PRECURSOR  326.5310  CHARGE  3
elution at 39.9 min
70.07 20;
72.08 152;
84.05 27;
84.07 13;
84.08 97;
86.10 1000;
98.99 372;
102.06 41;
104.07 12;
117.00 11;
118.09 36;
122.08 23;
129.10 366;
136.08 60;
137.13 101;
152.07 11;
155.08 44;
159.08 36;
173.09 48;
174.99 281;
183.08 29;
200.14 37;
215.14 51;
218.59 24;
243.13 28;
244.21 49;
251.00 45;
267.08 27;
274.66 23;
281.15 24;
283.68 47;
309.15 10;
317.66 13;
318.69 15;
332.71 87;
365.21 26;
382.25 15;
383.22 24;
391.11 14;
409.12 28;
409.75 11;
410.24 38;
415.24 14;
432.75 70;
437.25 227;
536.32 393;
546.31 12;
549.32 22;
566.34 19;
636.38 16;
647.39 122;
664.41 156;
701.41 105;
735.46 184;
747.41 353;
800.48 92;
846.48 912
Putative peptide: IEAKVRYV (0.99)
Mods: none
Calculated monoisotopic mass: 976.5706 Da
Error: +0.6 ppm
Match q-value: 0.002
Protein's organism: Homo sapiens
Precursor neutral mass: 976.571 Da
Peaks accounted for: 72.08 = immonium V, 84.05 = immonium E-H2O, 84.08 = immonium K-NH3, 86.10 = immonium L/I, 102.06 = immonium E, 118.09 = y1, 136.08 = immonium Y, 200.14 = internal AK, 215.14 = a2, 243.13 = b2, 281.15 = y2, 332.71 = y5²⁺, 432.75 = y7²⁺, 437.25 = y3, 536.32 = y4, 647.39 = y5-NH3, 664.41 = y5, 735.46 = y6, 846.48 = y7-H2O

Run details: Biological source: Homo sapiens. Sample details: extract: MHC class I immunoprecipitated peptides. There was no protease digestion in this experiment. Instrument used: orbitrap.